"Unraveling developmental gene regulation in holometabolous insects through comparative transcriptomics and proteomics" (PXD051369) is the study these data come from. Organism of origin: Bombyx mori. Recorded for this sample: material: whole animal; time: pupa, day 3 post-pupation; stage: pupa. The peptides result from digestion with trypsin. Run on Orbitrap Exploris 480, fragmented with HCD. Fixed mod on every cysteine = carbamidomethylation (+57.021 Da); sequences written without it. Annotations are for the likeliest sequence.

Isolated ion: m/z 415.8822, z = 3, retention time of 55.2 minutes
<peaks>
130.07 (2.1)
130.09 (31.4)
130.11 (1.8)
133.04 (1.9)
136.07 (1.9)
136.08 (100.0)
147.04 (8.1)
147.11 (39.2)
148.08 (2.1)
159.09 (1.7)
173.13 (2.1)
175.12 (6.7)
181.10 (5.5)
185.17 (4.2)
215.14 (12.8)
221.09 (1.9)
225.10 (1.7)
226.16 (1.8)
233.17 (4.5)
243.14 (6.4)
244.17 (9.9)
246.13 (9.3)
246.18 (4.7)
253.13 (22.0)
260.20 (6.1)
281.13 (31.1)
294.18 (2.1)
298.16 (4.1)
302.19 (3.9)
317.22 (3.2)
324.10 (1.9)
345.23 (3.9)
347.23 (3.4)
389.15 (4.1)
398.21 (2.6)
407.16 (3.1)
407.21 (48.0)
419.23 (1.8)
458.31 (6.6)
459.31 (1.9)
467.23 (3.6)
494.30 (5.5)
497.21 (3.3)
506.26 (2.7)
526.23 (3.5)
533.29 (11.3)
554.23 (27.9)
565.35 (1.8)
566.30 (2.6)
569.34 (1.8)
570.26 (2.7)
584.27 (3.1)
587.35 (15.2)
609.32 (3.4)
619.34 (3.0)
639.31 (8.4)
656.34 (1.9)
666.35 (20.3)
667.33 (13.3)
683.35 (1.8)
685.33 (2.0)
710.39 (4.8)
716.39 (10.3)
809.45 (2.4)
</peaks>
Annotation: y1-NH3 at 130.09 | Imm-C(cam) at 133.04 | Imm-Y at 136.08 | y1 at 147.11 | y2-H2O at 226.16 | y2 at 244.17 | b2 at 324.10 | int. SHLE at 467.23 | y6 at 710.39 | y7 at 809.45
Leading candidate: YCIVSHLEPK [95%]
Modified residues: only the fixed ones
Chemical formula: C56H88N14O16S
Matched intensity: 35%
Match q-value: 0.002
Observed mass: 1244.625 Da
Likely also present: YGDFSIK/2 at m/z 415.21, with b2 at 221.09 | y2 at 260.20 | y3 at 347.23 | y4 at 494.30 | y5 at 609.32 | y6 at 666.35